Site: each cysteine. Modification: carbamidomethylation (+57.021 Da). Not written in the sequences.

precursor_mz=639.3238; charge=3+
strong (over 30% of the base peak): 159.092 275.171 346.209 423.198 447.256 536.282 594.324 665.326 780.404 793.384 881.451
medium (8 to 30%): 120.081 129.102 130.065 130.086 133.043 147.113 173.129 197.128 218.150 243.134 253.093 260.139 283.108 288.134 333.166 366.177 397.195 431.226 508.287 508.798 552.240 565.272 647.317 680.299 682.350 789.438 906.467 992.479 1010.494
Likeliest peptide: IDHGLEQLETWFTAGAK
Match confidence: almost certain
Modifications: none
Calculated monoisotopic mass: 1914.9476 Da
Error: +1.0 ppm
Share of listed intensity explained: 84%
Cleavages seen: 14 of 16
From protein: Signal transducer and activator of transcription 2 (STAT2, P52630)
Protein positions: 251-267
Explained peaks: 120.081 imm F, 129.102 y1-H2O, 130.086 y1-NH3, 147.113 y1, 159.092 imm W, 218.150 y2, 243.134 int LE, 253.093 int DH, 260.139 int TW-CO, 275.171 y3, 288.134 int TW, 333.166 b6 2+, 346.209 y4, 366.177 b3, 397.195 b7 2+, 423.198 b4, 447.256 y5, 508.287 a5, 536.282 b5, 594.324 y6, 647.317 b6-H2O, 665.326 b6, 780.404 y7, 793.384 b7, 881.451 y8, 906.467 b8, 992.479 y9-H2O, 1010.494 y9

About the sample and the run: Derived from Homo sapiens. Conditions of this sample: clinical group: histologically normal; time: adult; material: CD4+ T cells; extract: basic reversed-phase peptide fractionation; method: basic reversed-phase fractionation, LTQ Orbitrap Elite; fraction: 14. Acquired with HCD fragmentation.